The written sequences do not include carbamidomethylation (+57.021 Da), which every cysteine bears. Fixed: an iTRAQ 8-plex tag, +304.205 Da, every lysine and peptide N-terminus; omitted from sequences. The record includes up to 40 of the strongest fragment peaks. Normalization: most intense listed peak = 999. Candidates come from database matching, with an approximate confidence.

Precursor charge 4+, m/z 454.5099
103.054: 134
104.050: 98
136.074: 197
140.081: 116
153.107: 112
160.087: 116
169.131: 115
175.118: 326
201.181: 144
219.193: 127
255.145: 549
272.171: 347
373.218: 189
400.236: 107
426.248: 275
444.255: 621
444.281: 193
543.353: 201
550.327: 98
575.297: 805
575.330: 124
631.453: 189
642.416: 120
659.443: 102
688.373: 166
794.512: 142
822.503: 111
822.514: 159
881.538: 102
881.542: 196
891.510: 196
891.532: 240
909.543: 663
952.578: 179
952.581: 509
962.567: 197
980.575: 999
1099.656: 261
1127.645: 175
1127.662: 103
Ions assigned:
  175.118 y1
  272.171 y2
  373.218 y3
  444.255 y4
  575.297 y5
  688.373 y6
  659.443 b3
  822.514 b4
  909.543 b5
  980.575 b6
  1127.645 b7
  255.145 y2-17
  426.248 y4-18
  543.353 b2-17
  642.416 b3-17
  891.532 b5-18
  962.567 b6-18
  631.453 a3
  794.512 a4
  881.542 a5
  952.581 a6
  1099.656 a7
  104.050 immonium M
  136.074 immonium Y
Proposed peptide: RVVYSAFLMATPR - 99%
Elemental formula: C76[13C]7H135N22[15N]O20S
Precursor error: -4.1 ppm
Explained intensity: 79%
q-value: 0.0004
Taxon: Mus musculus
Observed mass: 1814.010 Da
Order not fixed by the main ion series: R1-V3

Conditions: Species of origin: Mus musculus. Proteins were subjected to digestion with trypsin. The measurements were made on TripleTOF 5600.